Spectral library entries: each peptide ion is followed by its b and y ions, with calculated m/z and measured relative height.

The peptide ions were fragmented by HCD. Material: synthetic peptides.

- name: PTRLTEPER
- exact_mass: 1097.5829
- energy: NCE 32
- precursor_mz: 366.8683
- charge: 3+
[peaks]
- 175.119	46 [y1]
- 178.108	5 [b3++]
- 199.108	6 [b2]
- 201.111	11 [y3++]
- 234.650	3 [b4++]
- 285.174	3 [b5++]
- 304.162	10 [y2]
- 349.695	5 [b6++]
- 355.209	6 [b3]
- 401.214	70 [y3]
- 450.749	11 [y7++]
- 501.272	100 [y8++]
- 530.257	7 [y4]
- 569.341	5 [b5]
- 631.305	7 [y5]
- 698.383	5 [b6]
- 744.389	10 [y6]

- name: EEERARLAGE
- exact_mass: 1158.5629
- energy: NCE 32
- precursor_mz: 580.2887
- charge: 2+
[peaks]
- 148.060	11 [y1]
- 205.082	22 [y2]
- 259.092	5 [b2]
- 276.119	5 [y3]
- 386.191	11 [b6++]
- 386.725	29 [y7++]
- 389.203	2 [y4]
- 442.733	6 [b7++]
- 451.246	98 [y8++]
- 478.251	4 [b8++]
- 506.762	17 [b9++]
- 515.767	100 [y9++]
- 544.236	5 [b4]
- 545.304	6 [y5]
- 615.273	1 [b5]
- 616.341	16 [y6]
- 771.374	1 [b6]
- 884.458	12 [b7]

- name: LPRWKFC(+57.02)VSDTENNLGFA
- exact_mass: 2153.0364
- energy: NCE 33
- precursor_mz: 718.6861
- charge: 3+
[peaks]
- 211.144	8 [b2]
- 237.123	48 [y2]
- 294.145	8 [y3]
- 367.245	6 [b3]
- 544.297	9 [b8++]
- 553.325	10 [b4]
- 645.327	25 [b10++]
- 681.419	10 [b5]
- 695.850	25 [b11++]
- 760.372	30 [b12++]
- 817.393	54 [b13++]
- 865.405	16 [y8]
- 874.415	100 [b14++]
- 930.957	7 [b15++]
- 959.467	20 [b16++]
- 1087.587	9 [b8]
- 1289.646	6 [b10]

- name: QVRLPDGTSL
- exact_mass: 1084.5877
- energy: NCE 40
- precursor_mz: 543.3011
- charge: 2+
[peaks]
- 132.102	95 [y1]
- 219.134	100 [y2]
- 228.134	21 [b2]
- 384.235	42 [b3]
- 497.319	20 [b4]
- 594.372	5 [b5]
- 709.399	81 [b6]
- 766.421	40 [b7]
- 858.468	16 [y8]
- 867.468	15 [b8]
- 954.500	7 [b9]

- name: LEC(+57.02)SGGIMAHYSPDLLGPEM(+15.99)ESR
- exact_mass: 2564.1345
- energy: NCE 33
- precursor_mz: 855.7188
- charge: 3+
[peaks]
- 175.119	16 [y1]
- 243.134	83 [b2]
- 262.151	24 [y2]
- 382.666	32 [y6++]
- 391.194	11 [y3]
- 403.165	20 [b3]
- 411.177	22 [y7++]
- 467.719	7 [y8++]
- 538.229	13 [y4]
- 667.272	12 [y5]
- 764.324	46 [y6]
- 821.346	100 [y7]
- 823.878	12 [y14++]
- 924.916	12 [y16++]
- 934.430	29 [y8]
- 1038.480	13 [y19++]
- 1047.514	24 [y9]
- 1081.996	14 [y20++]
- 1162.011	15 [y21++]
- 1259.594	35 [y11]
- 1346.626	30 [y12]
- 1509.689	19 [y13]
- 1518.635	8 [b14]

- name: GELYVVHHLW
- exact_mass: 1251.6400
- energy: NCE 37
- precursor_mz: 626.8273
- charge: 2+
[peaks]
- 187.071	100 [b2]
- 205.097	21 [y1]
- 300.155	61 [b3]
- 318.181	14 [y2]
- 346.187	3 [y5++]
- 395.722	4 [y6++]
- 455.240	75 [y3]
- 463.219	8 [b4]
- 477.253	5 [y7++]
- 533.795	2 [y8++]
- 562.287	4 [b5]
- 592.299	36 [y4]
- 661.356	3 [b6]
- 691.367	20 [y5]
- 790.436	21 [y6]
- 798.414	7 [b7]
- 935.473	8 [b8]
- 953.499	16 [y7]
- 1066.583	4 [y8]

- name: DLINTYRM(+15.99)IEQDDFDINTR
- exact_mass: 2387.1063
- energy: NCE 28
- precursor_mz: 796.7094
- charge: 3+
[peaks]
- 175.119	20 [y1]
- 229.118	76 [b2]
- 342.202	27 [b3]
- 390.210	17 [y3]
- 503.294	21 [y4]
- 512.250	15 [b8++]
- 562.254	8 [y9++]
- 618.321	47 [y5]
- 765.389	54 [y6]
- 834.886	5 [y13++]
- 880.416	33 [y7]
- 916.418	23 [y14++]
- 966.941	33 [y15++]
- 995.443	45 [y8]
- 1023.493	16 [b8]
- 1023.963	100 [y16++]
- 1080.505	38 [y17++]
- 1123.501	34 [y9]
- 1136.577	15 [b9]
- 1252.544	15 [y10]
- 1265.620	19 [b10]

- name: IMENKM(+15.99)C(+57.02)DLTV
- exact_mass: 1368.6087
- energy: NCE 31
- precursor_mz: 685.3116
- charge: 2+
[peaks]
- 118.086	11 [y1]
- 219.134	100 [y2]
- 245.132	46 [b2]
- 332.218	2 [y3]
- 374.174	13 [b3]
- 488.217	9 [b4]
- 519.706	47 [b8++]
- 576.248	9 [b9++]
- 616.312	2 [b5]
- 626.772	12 [b10++]
- 763.348	6 [b6]
- 882.406	8 [y7]
- 996.449	14 [y8]
- 1038.405	42 [b8]
- 1125.491	26 [y9]
- 1151.489	18 [b9]
- 1256.532	8 [y10]

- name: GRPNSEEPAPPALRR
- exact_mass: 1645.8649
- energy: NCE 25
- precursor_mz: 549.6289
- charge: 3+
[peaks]
- 175.119	6 [y1]
- 214.130	7 [b2]
- 355.227	62 [y6++]
- 385.675	6 [b7++]
- 434.201	8 [b8++]
- 439.272	100 [y8++]
- 469.720	7 [b9++]
- 503.793	32 [y9++]
- 512.258	2 [b5]
- 518.246	4 [b10++]
- 612.394	13 [y5]
- 641.300	21 [b6]
- 709.447	13 [y6]
- 717.378	32 [y13++]
- 736.884	9 [b14++]
- 770.343	43 [b7]
- 938.433	27 [b9]

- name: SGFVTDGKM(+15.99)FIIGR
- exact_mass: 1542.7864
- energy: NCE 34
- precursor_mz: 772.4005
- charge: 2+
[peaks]
- 145.061	4 [b2]
- 175.119	11 [y1]
- 232.140	25 [y2]
- 292.129	100 [b3]
- 345.224	21 [y3]
- 391.198	12 [b4]
- 440.757	2 [y7++]
- 458.309	11 [y4]
- 469.268	9 [y8++]
- 492.245	5 [b5]
- 526.781	5 [y9++]
- 577.305	15 [y10++]
- 605.377	19 [y5]
- 607.272	2 [b6]
- 626.840	12 [y11++]
- 664.294	1 [b7]
- 700.374	5 [y12++]
- 728.884	3 [y13++]
- 752.412	13 [y6]
- 792.389	2 [b8]
- 880.507	4 [y7]
- 937.529	18 [y8]
- 939.424	1 [b9]
- 1052.556	17 [y9]
- 1086.492	1 [b10]
- 1153.603	36 [y10]
- 1199.577	1 [b11]
- 1252.672	7 [y11]

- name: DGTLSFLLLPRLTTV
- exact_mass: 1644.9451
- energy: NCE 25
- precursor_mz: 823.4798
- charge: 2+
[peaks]
- 219.134	6 [y2]
- 274.103	10 [b3]
- 387.187	6 [b4]
- 474.219	4 [b5]
- 589.367	5 [y5]
- 621.288	4 [b6]
- 686.420	100 [y6]
- 734.372	16 [b7]
- 799.504	53 [y7]
- 847.456	17 [b8]
- 912.588	49 [y8]
- 960.540	14 [b9]
- 1025.672	28 [y9]
- 1172.740	26 [y10]
- 1259.772	21 [y11]

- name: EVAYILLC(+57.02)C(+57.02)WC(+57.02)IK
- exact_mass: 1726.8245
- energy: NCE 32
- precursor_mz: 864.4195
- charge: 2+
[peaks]
- 147.113	8 [y1]
- 229.118	31 [b2]
- 260.197	5 [y2]
- 300.155	57 [b3]
- 420.228	39 [y3]
- 463.219	29 [b4]
- 576.303	18 [b5]
- 606.307	27 [y4]
- 766.337	29 [y5]
- 926.368	94 [y6]
- 1039.452	98 [y7]
- 1152.536	100 [y8]
- 1265.620	50 [y9]
- 1428.684	10 [y10]
- 1499.721	21 [y11]